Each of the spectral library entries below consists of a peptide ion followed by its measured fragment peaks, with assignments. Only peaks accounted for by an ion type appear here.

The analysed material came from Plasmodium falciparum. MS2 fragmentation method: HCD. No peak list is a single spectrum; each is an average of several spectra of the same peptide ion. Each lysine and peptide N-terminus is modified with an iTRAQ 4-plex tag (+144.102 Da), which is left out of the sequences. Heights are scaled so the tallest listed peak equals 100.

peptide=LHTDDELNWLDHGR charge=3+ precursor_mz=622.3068
110.07 = 35 (imm. H)
145.11 = 30 (whole tag)
158.09 = 5 (y1-17)
159.09 = 34 (imm. W)
175.12 = 24 (y1)
195.09 = 5 (HG internal)
215.11 = 3 (y2-17)
217.08 = 3 (TD internal)
225.10 = 4 (DH-28 internal)
232.14 = 13 (y2)
245.08 = 4 (DE internal)
248.65 = 2 (b3^2)
253.09 = 8 (DH internal)
258.19 = 9 (b1)
297.16 = 4 (b4-18^2)
301.13 = 2 (NW internal)
306.17 = 9 (b4^2)
332.11 = 3 (TDD internal)
352.17 = 7 (y3-17)
354.68 = 12 (b5-18^2)
363.68 = 29 (b5^2)
367.26 = 3 (a2)
369.20 = 100 (y3)
383.68 = 10 (y6-17^2)
395.25 = 8 (b2)
419.20 = 4 (b6-18^2)
428.20 = 11 (b6^2)
469.17 = 6 (HTDD internal)
484.23 = 36 (y4)
579.30 = 3 (y5-18)
597.31 = 43 (y5)
611.33 = 13 (b4)
708.34 = 3 (b5-18)
726.35 = 25 (b5)
783.39 = 17 (y6)
827.40 = 5 (a6)
837.39 = 3 (b6-18)
855.40 = 25 (b6)
880.41 = 5 (y7-17)
897.43 = 15 (y7)
968.48 = 4 (b7)
1082.52 = 6 (b8)
Estimated confidence: 99%

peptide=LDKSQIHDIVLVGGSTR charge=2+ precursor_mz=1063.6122
110.07 = 14 (imm. H)
145.11 = 25 (whole tag)
175.12 = 47 (y1)
201.12 = 8 (DI-28 internal)
229.12 = 10 (DI internal)
276.17 = 12 (y2)
373.22 = 26 (b2)
420.22 = 10 (y4)
460.22 = 9 (y5-17)
477.24 = 92 (y5)
488.29 = 8 (KSQ internal)
559.29 = 7 (y6-17)
576.31 = 38 (y6)
601.39 = 12 (KSQI internal)
613.34 = 60 (b8^2)
617.43 = 16 (a3)
645.42 = 40 (b3)
669.89 = 21 (b9^2)
670.39 = 22 (b9^2 iso1)
672.37 = 6 (y7-17)
689.39 = 41 (y7)
704.46 = 13 (a4)
714.44 = 23 (b4-18)
719.42 = 25 (b10^2)
732.45 = 16 (b4)
775.96 = 17 (b11^2)
788.46 = 32 (y8)
825.50 = 7 (b12^2)
832.52 = 17 (a5)
842.50 = 24 (b5-18)
860.51 = 68 (b5)
868.50 = 9 (y15-18^2)
877.51 = 100 (y15^2)
901.55 = 97 (y9)
935.02 = 21 (y16^2)
945.60 = 13 (a6)
967.56 = 6 (b16-18^2)
973.60 = 50 (b6)
1016.58 = 48 (y10)
1054.61 = 37 (precursor-18^2)
1055.11 = 64 (precursor-17^2)
1082.65 = 7 (a7)
1110.65 = 18 (b7)
1153.63 = 76 (y11)
1225.68 = 60 (b8)
1266.72 = 29 (y12)
1338.77 = 15 (b9)
1394.78 = 12 (y13)
1437.83 = 14 (b10)
1438.86 = 6 (b10 iso1)
1481.81 = 25 (y14)
1650.00 = 7 (b12)
Estimated confidence: 99%

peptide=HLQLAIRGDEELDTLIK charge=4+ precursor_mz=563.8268
110.07 = 2 (imm. H)
145.11 = 6 (whole tag)
187.14 = 10 (TL-28 internal)
189.09 = 3 (DT-28 internal)
197.13 = 2 (TL-18 internal)
199.07 = 4 (DT-18 internal)
201.12 = 1 (LD-28 internal)
202.65 = 3 (y2^2)
215.14 = 6 (TL internal)
217.08 = 4 (DT internal)
229.12 = 4 (LD internal)
254.17 = 1 (a1)
259.20 = 2 (y3^2)
262.16 = 4 (b3^2)
282.17 = 7 (b1)
291.22 = 72 (y1)
312.16 = 4 (LDT-18 internal)
318.70 = 2 (b4^2)
330.17 = 2 (LDT internal)
358.23 = 2 (y5-18^2)
395.25 = 6 (b2)
404.30 = 100 (y2)
469.59 = 1 (b11^3)
488.81 = 3 (b7^2)
517.38 = 20 (y3)
523.31 = 8 (b3)
574.84 = 11 (b9^2)
579.31 = 2 (b14^3)
618.43 = 11 (y4)
636.40 = 4 (b4)
639.36 = 19 (b10^2)
694.87 = 3 (b11-18^2)
695.37 = 3 (b11-17^2)
703.88 = 67 (b11^2)
707.43 = 3 (b5)
715.45 = 4 (y5-18)
733.46 = 7 (y5)
751.42 = 2 (b12-18^2)
751.92 = 2 (b12-17^2)
760.42 = 14 (b12^2)
817.94 = 40 (b13^2)
820.52 = 2 (b6)
859.45 = 18 (b14-18^2)
868.46 = 8 (b14^2)
1406.75 = 2 (b11)
Estimated confidence: 99%